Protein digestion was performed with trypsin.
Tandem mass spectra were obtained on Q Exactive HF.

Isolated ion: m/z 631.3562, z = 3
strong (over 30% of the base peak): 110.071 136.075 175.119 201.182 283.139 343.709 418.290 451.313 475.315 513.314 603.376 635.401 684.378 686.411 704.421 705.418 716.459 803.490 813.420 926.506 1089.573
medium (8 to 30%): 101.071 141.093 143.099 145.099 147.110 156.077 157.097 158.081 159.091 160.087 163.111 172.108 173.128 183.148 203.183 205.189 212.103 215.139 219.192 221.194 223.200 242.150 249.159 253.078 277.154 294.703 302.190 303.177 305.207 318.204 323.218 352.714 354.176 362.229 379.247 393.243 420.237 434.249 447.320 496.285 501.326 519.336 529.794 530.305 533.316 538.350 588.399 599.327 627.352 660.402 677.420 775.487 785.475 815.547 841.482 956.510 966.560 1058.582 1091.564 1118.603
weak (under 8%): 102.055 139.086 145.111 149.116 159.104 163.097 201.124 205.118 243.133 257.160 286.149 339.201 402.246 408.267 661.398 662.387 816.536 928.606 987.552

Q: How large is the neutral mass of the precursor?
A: The expression (m/z − 1.00728) × 3 evaluates to 1891.047 Da.

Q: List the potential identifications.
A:
1. [+304.2054]-GLQTVYLEGNPLQR (near certain)

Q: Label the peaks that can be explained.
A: 101.071 = Q immonium, 102.055 = E immonium, 136.075 = Y immonium, 175.119 = y1, 257.160 = y4^2+, 286.149 = y2-NH3, 303.177 = y2, 339.201 = internal PLQ, 362.229 = b1, 447.320 = a2, 475.315 = b2, 496.285 = y4-NH3, 513.314 = y4, 603.376 = b3, 627.352 = y5, 684.378 = y6, 686.411 = b4-H2O, 704.421 = b4, 785.475 = b5-H2O, 803.490 = b5, 813.420 = y7, 926.506 = y8, 966.560 = b6, 1089.573 = y9

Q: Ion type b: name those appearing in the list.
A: b1, b2, b3, b4, b5 and b6.

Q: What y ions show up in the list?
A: y1, y2, y4, y5, y6, y7, y8 and y9.